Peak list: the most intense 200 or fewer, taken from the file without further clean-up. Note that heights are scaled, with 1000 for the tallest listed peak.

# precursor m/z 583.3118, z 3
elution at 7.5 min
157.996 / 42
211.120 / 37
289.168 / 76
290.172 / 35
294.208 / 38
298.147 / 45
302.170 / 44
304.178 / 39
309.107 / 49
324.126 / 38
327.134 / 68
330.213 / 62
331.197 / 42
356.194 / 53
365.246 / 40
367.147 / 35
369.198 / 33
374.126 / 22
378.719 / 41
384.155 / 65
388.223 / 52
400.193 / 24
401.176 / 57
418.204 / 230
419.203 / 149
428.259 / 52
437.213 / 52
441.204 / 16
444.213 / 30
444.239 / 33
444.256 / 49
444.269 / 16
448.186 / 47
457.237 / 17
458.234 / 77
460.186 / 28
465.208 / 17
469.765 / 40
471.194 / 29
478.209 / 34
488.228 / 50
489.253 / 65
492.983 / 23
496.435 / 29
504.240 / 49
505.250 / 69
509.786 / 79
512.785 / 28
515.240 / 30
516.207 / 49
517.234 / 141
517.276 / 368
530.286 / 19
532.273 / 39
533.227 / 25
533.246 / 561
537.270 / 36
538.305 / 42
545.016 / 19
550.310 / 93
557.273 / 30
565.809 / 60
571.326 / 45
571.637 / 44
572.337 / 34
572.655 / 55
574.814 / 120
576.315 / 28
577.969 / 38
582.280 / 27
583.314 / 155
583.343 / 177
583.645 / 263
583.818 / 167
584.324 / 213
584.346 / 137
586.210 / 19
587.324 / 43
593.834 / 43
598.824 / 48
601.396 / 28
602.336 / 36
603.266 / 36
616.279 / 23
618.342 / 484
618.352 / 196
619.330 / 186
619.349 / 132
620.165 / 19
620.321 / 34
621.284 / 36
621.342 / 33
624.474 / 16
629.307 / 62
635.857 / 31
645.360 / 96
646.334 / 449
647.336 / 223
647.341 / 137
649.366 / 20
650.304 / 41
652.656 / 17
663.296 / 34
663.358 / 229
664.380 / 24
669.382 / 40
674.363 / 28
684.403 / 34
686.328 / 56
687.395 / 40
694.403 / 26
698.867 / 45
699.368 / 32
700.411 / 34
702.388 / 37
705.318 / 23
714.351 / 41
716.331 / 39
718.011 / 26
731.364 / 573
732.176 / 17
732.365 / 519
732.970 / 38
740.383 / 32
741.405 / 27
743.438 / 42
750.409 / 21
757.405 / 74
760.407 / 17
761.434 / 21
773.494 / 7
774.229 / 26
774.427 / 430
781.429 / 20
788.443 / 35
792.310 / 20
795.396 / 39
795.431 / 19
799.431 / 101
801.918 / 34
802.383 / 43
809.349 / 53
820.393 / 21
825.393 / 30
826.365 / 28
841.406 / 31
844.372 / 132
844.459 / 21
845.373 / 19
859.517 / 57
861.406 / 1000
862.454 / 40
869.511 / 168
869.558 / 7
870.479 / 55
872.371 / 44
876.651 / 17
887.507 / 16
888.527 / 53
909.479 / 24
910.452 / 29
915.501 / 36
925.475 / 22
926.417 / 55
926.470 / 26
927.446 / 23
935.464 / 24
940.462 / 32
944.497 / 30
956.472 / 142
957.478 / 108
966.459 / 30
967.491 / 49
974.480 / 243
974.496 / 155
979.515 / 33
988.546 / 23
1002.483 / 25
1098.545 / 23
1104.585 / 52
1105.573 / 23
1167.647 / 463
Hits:
- RFDNIKIENTVENR: 99%
Modifications: none; Mass error: +7.0 ppm; Share of listed intensity explained: 35%; From protein: Fructose-bisphosphate aldolase 2 (ALDO2, P49577); Position in protein: 49-62
Identified fragments: [(289.17, "y2"), (290.17, "y2 13C"), (304.18, "b2"), (378.72, "b6-H2O^2"), (400.19, "y3-H2O"), (401.18, "y3-NH3"), (418.20, "y3"), (444.21, "int ENTV"), (444.26, "b7^2"), (505.25, "a4"), (515.24, "b4-H2O"), (517.28, "y4"), (533.25, "b4"), (565.81, "b9^2"), (629.31, "b5-NH3"), (646.33, "b5"), (647.34, "b5 13C"), (647.34, "b5 13C"), (714.35, "y6-H2O"), (757.41, "b6-NH3"), (774.43, "b6"), (844.37, "y7-NH3"), (845.37, "y7-NH3 13C"), (859.52, "a7"), (861.41, "y7"), (869.51, "b7-H2O"), (870.48, "b7-NH3"), (887.51, "b7"), (956.47, "y8-H2O"), (957.48, "y8-H2O 13C"), (974.50, "y8")]

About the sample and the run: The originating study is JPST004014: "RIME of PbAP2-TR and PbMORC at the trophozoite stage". Sample from Plasmodium berghei. The study asks which proteins interact with the transcriptional repressor PbAP2-TR and the putative chromatin remodeler PbMORC in asexual blood-stage Plasmodium berghei. GFP-tagged PbAP2-TR and PbMORC parasites, with pbap2-g disrupted, were collected from infected mouse blood at 12 h post infection (trophozoite stage) and subjected to RIME with an anti-GFP antibody. Wild-type parasites served as the control. Recorded for this sample: material: parasites from infected mouse whole blood; time: 12 h post infection (trophozoite stage); extract: anti-GFP chromatin immunoprecipitation (RIME). enzyme=trypsin.